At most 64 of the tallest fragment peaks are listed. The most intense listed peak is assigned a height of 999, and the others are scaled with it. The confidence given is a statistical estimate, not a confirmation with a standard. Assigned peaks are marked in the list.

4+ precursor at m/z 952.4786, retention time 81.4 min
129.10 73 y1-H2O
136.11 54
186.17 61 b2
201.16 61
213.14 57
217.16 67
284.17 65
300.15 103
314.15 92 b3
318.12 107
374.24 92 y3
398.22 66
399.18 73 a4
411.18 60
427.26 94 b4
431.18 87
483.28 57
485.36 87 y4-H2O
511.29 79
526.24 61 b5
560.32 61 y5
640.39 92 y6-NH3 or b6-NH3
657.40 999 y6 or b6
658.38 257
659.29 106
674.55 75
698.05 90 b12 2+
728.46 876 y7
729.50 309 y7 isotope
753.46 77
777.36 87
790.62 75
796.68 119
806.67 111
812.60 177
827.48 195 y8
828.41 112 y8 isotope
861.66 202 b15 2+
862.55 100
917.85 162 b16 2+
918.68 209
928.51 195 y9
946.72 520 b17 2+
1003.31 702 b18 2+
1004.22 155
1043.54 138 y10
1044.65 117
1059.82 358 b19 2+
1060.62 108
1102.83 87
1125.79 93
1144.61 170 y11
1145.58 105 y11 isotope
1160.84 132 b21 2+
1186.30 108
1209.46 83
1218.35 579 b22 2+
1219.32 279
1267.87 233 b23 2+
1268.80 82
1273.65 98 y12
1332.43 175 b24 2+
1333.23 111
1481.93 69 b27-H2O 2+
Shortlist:
  GQQLVMM[Oxidation]PNKHNVEVLGILSDDVETDTVAPGENLK (confidence 55%)
  GQQLVM[Oxidation]MPNKHNVEVLGILSDDVETDTVAPGENLK (confidence 45%)
The doubt is over which residue is modified.
Source protein: Eukaryotic peptide chain release factor GTP-binding subunit ERF3A (GSPT1, P15170); Location: 329-363

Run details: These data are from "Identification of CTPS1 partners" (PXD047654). The sample analysed here came from Homo sapiens. Sample details: strain: HEK293T; material: cells; extract: GFP-Trap immunoprecipitate, on-bead tryptic digest. The proteins were cleaved with trypsin. MS2 spectra: HCD, acquired on Orbitrap Fusion. MS2 resolution: low (0.5 m/z tolerance).